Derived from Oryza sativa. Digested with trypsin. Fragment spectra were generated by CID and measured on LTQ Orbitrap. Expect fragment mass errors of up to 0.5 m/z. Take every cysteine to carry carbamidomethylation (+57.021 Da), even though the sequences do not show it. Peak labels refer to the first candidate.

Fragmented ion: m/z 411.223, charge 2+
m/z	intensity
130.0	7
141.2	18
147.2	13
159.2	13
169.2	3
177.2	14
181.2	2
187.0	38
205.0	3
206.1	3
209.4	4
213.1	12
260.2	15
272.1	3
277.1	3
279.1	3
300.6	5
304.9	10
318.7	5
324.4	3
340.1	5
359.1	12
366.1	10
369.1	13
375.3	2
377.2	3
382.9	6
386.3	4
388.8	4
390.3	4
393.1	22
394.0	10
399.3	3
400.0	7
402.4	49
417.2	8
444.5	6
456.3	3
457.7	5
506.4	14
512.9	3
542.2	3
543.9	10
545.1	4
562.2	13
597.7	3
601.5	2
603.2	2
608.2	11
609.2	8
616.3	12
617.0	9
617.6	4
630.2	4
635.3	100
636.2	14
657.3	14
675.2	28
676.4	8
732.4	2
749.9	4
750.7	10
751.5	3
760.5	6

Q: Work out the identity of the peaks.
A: 147.2 is y1 +K, 260.2 is y2 +I, 359.1 is y3 +V, 506.4 is y4 +F, 635.3 is y5 +E, 187.0 is b2 +AD, 562.2 is b5 +EFV, 675.2 is b6 +I, 732.4 is y6-H2O, 169.2 is b2-H2O, 657.3 is b6-H2O, 159.2 is a2, 402.4 is precursor-H2O++, 636.2 is y5 13C

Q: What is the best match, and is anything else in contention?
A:
#1 ADEFVIK [0.99]

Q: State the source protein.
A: Protein disulfide isomerase-like 2-1 (PDIL2-1, Q75M08), residues 351 to 357.

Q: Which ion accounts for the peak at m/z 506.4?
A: The peak at m/z 506.4 comes from y4, that is, the last 4 residues (FVIK), charge 1+.